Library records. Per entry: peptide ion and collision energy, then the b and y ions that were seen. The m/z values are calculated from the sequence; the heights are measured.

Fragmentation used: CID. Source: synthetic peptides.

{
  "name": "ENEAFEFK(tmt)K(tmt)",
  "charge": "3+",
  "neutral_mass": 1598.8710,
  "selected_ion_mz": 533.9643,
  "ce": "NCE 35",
  "masses": [244.093, 367.270, 373.135, 376.276, 440.805, 444.173, 505.326, 578.860, 591.241, 612.809, 614.379, 678.900, 720.284, 867.352],
  "heights": [0.010, 0.360, 0.030, 0.290, 0.470, 0.030, 1.000, 0.780, 0.040, 0.070, 0.340, 0.150, 0.080, 0.010],
  "label": ["b2", "y2(2+)", "b3", "y1", "y3(2+)", "b4", "y4(2+)", "y5(2+)", "b5", "b8(2+)", "y6(2+)", "y7(2+)", "b6", "b7"]
}

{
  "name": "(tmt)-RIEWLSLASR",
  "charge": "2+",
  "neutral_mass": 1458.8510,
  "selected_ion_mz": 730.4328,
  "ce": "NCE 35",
  "masses": [262.151, 333.188, 386.271, 446.272, 464.284, 481.259, 499.355, 507.800, 533.304, 537.801, 564.342, 599.861, 628.398, 643.377, 646.388, 814.477, 832.468, 927.561, 961.510, 1014.593, 1074.594, 1127.677, 1198.715, 1285.747],
  "heights": [0.041, 0.027, 0.329, 0.068, 0.082, 0.041, 0.137, 0.151, 0.110, 0.041, 0.260, 0.452, 0.822, 0.562, 0.151, 0.164, 1.000, 0.151, 0.233, 0.110, 0.767, 0.151, 0.192, 0.425],
  "label": ["y2", "y3", "b1", "y4", "b5(2+)", "y8(2+)", "b2", "b6(2+)", "y5", "y9(2+)", "b7(2+)", "b8(2+)", "b3", "b9(2+)", "y6", "b4", "y7", "b5", "y8", "b6", "y9", "b7", "b8", "b9"]
}

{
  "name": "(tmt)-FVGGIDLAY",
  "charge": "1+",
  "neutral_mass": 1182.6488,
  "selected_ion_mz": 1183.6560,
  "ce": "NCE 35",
  "masses": [377.239, 476.307, 533.328, 590.350, 703.434, 807.425, 818.461, 931.545, 1002.582],
  "heights": [0.070, 0.120, 0.070, 0.130, 0.170, 0.010, 1.000, 0.550, 0.670],
  "label": ["b1", "b2", "b3", "b4", "b5", "y8", "b6", "b7", "b8"]
}

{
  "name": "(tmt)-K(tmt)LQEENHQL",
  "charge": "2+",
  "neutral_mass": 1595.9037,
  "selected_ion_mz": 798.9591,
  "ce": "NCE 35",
  "masses": [397.219, 479.310, 511.262, 543.832, 587.428, 600.853, 640.305, 669.383, 700.512, 733.412, 769.348, 828.571, 897.406, 957.613, 1010.490, 1086.656, 1200.699, 1337.758],
  "heights": [0.050, 0.030, 0.040, 0.060, 0.110, 0.170, 0.040, 1.000, 0.060, 0.980, 0.040, 0.070, 0.020, 0.130, 0.060, 0.170, 0.210, 0.070],
  "label": ["y3", "b4(2+)", "y4", "b5(2+)", "b1", "b6(2+)", "y5", "b7(2+)", "b2", "b8(2+)", "y6", "b3", "y7", "b4", "y8", "b5", "b6", "b7"]
}

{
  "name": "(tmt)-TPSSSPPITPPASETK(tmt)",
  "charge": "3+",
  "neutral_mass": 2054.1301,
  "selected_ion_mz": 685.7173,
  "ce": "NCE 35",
  "masses": [331.218, 376.276, 431.248, 477.323, 479.774, 515.303, 530.298, 602.335, 606.366, 635.366, 689.367, 693.398, 764.435, 861.488, 862.967, 958.541, 996.556, 1059.588, 1097.604],
  "heights": [0.020, 0.050, 0.020, 0.070, 1.000, 0.010, 0.090, 0.030, 0.060, 0.020, 0.040, 0.040, 0.010, 0.060, 0.030, 0.310, 0.070, 0.030, 0.340],
  "label": ["b1", "y1", "y6(2+)", "y2", "y7(2+)", "b3", "y8(2+)", "b4", "y3", "y10(2+)", "b5", "y4", "y5", "y6", "y15(2+)", "y7", "b8", "y8", "b9"]
}

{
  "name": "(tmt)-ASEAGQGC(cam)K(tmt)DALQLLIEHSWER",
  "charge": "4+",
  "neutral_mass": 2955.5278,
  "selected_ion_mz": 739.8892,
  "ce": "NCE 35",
  "masses": [301.207, 304.162, 357.670, 388.239, 422.191, 475.261, 478.733, 490.241, 498.940, 517.282, 535.275, 537.283, 577.273, 588.319, 591.817, 645.341, 655.846, 656.369, 674.358, 709.712, 712.388, 714.332, 728.719, 731.872, 747.907, 767.390, 771.405, 773.399, 794.095, 805.420, 814.092, 823.105, 823.932, 830.421, 843.374, 857.106, 885.132, 886.117, 887.962, 928.146, 944.504, 956.458, 984.049, 990.451, 1001.046, 1057.588, 1064.065, 1069.542, 1092.575, 1122.109, 1182.627, 1285.155, 1310.685, 1494.806],
  "heights": [0.048, 0.012, 0.036, 0.036, 0.048, 0.024, 0.131, 0.119, 0.036, 0.143, 0.167, 0.036, 0.405, 0.202, 0.060, 0.107, 0.119, 0.095, 0.226, 0.155, 0.583, 0.774, 0.357, 0.310, 0.048, 0.643, 0.024, 0.143, 0.155, 0.048, 0.155, 0.262, 0.560, 0.071, 0.702, 0.060, 0.060, 0.155, 0.762, 0.631, 1.000, 0.667, 0.036, 0.024, 0.607, 0.179, 0.012, 0.345, 0.048, 0.322, 0.191, 0.024, 0.036, 0.012],
  "label": ["b1", "y2", "y5(2+)", "b2", "y6(2+)", "y11(3+)", "y7(2+)", "y3", "y12(3+)", "b3", "y8(2+)", "y13(3+)", "y4", "b4", "y9(2+)", "b5", "y10(2+)", "y14(3+)", "b9(2+)", "y15(3+)", "y11(2+)", "y5", "y16(3+)", "b10(2+)", "y12(2+)", "b11(2+)", "y17(3+)", "b6", "b18(3+)", "y13(2+)", "y19(3+)", "b19(3+)", "b12(2+)", "b7", "y6", "y20(3+)", "b20(3+)", "y21(3+)", "b13(2+)", "b21(3+)", "b14(2+)", "y7", "y14(2+)", "b8", "b15(2+)", "b16(2+)", "y15(2+)", "y8", "y16(2+)", "b17(2+)", "y9", "y20(2+)", "y10", "y12"]
}

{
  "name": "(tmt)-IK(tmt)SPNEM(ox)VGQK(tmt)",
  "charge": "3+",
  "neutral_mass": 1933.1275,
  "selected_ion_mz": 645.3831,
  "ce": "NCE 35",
  "masses": [330.716, 343.254, 350.760, 376.276, 394.276, 404.233, 468.755, 499.824, 504.334, 525.776, 561.356, 564.345, 574.303, 637.863, 660.424, 687.397, 700.512, 715.908, 779.937, 787.544, 796.448, 807.460, 936.502, 998.640, 1050.545, 1127.682, 1147.598, 1234.630],
  "heights": [0.020, 0.110, 0.120, 0.260, 0.190, 0.020, 0.060, 0.180, 0.190, 0.010, 1.000, 0.800, 0.040, 0.080, 0.380, 0.560, 0.080, 0.190, 0.200, 0.120, 0.230, 0.140, 0.040, 0.050, 0.010, 0.060, 0.040, 0.010],
  "label": ["y4(2+)", "b1", "b2(2+)", "y1", "b3(2+)", "y5(2+)", "y6(2+)", "b5(2+)", "y2", "y7(2+)", "y3", "b6(2+)", "y8(2+)", "b7(2+)", "y4", "b8(2+)", "b2", "b9(2+)", "b10(2+)", "b3", "y10(2+)", "y5", "y6", "b5", "y7", "b6", "y8", "y9"]
}

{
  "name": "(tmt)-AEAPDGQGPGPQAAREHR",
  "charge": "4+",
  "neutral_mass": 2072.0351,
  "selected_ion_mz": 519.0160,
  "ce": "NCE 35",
  "masses": [312.178, 373.532, 392.539, 430.250, 435.225, 441.220, 454.232, 482.757, 501.287, 524.926, 559.794, 588.305, 652.334, 680.845, 713.367, 770.388, 881.440, 898.447, 955.468],
  "heights": [0.020, 0.420, 0.330, 0.030, 0.050, 0.050, 0.070, 0.050, 0.410, 0.080, 0.670, 1.000, 0.060, 0.030, 0.070, 0.030, 0.020, 0.030, 0.020],
  "label": ["y2", "y10(3+)", "y11(3+)", "b2", "y12(3+)", "y3", "y13(3+)", "y8(2+)", "b3", "y15(3+)", "y10(2+)", "y11(2+)", "y12(2+)", "y13(2+)", "b5", "b6", "b16(2+)", "b7", "b8"]
}

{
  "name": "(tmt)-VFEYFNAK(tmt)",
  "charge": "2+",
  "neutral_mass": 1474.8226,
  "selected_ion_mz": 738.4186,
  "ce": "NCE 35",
  "masses": [329.239, 376.276, 436.247, 447.313, 476.307, 500.769, 561.356, 574.303, 605.350, 708.424, 768.413, 871.488, 915.481, 1000.530, 1029.524, 1100.561, 1147.599],
  "heights": [0.390, 0.610, 0.020, 0.200, 0.270, 0.020, 0.360, 0.040, 0.710, 0.680, 0.300, 0.700, 0.250, 0.330, 0.290, 0.310, 1.000],
  "label": ["b1", "y1", "y5(2+)", "y2", "b2", "y6(2+)", "y3", "y7(2+)", "b3", "y4", "b4", "y5", "b5", "y6", "b6", "b7", "y7"]
}

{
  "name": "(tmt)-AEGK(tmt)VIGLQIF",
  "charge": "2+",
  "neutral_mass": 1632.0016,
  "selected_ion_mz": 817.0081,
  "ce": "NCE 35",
  "masses": [301.207, 430.250, 472.302, 520.313, 528.845, 557.355, 573.876, 602.387, 613.897, 677.927, 690.419, 734.469, 789.487, 844.529, 943.598, 1056.682, 1113.703, 1203.766, 1226.787, 1332.809, 1354.846],
  "heights": [0.020, 0.040, 0.050, 0.010, 0.130, 0.120, 0.010, 0.010, 0.130, 1.000, 0.040, 0.970, 0.250, 0.020, 0.040, 0.050, 0.020, 0.040, 0.040, 0.010, 0.020],
  "label": ["b1", "b2", "b5(2+)", "y4", "b6(2+)", "b7(2+)", "y8(2+)", "y9(2+)", "b8(2+)", "b9(2+)", "y6", "b10(2+)", "y7", "b4", "b5", "b6", "b7", "y9", "b8", "y10", "b9"]
}